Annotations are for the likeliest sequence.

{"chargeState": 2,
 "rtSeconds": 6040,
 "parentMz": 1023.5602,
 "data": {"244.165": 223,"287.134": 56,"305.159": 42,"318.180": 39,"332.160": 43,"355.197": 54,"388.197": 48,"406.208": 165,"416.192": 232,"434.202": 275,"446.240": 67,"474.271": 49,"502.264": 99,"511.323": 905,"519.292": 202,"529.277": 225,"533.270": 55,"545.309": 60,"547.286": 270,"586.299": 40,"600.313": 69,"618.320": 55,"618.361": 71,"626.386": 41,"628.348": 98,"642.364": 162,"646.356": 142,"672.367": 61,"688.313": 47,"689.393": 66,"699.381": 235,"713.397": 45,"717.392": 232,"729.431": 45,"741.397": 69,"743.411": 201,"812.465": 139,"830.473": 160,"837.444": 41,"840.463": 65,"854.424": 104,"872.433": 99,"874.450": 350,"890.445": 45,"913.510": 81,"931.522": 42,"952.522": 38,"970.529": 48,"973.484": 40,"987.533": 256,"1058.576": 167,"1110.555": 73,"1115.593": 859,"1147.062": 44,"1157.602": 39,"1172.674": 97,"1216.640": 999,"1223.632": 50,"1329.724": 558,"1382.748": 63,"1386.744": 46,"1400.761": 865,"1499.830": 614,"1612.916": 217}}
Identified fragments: {"244.165": "y2", "511.323": "y5", "642.364": "y6", "743.411": "y7", "874.450": "y8", "987.533": "y9", "1058.576": "y10", "1115.593": "y11", "1216.640": "y12", "1329.724": "y13", "1400.761": "y14", "1499.830": "y15", "1612.916": "y16", "287.134": "b4", "434.202": "b5", "547.286": "b6", "646.356": "b7", "717.392": "b8", "830.473": "b9", "931.522": "b10", "1172.674": "b13", "600.313": "y12-NH3²⁺", "1382.748": "y14-H2O", "416.192": "b5-H2O", "529.277": "b6-H2O", "628.348": "b7-H2O", "699.381": "b8-H2O", "812.465": "b9-H2O", "913.510": "b10-H2O", "970.529": "b11-H2O", "1386.744": "b15-H2O", "406.208": "a5", "519.292": "a6", "618.361": "a7", "689.393": "a8", "318.180": "internal-GFI"}
Candidate: TGAGFIVALTGAIMTMPGLPK
ID confidence: very strong
Also possible: none close
Modifications: none
Mass error: +0.2 ppm
Explained intensity: 86%
Protein match: Formate--tetrahydrofolate ligase (fhs, Q99TD2)
Protein positions: 516-536
Organism: Staphylococcus aureus
Measured neutral mass: 2045.106 Da

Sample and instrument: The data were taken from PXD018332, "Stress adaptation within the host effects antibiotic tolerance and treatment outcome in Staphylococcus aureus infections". Derived from Staphylococcus aureus. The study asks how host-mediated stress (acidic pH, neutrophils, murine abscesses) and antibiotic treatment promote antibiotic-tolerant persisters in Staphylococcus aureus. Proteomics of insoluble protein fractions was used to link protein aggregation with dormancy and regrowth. Recorded for this sample: extract: insoluble protein fraction, trypsin digest. Protease: trypsin. The mass spectrometer was Q Exactive.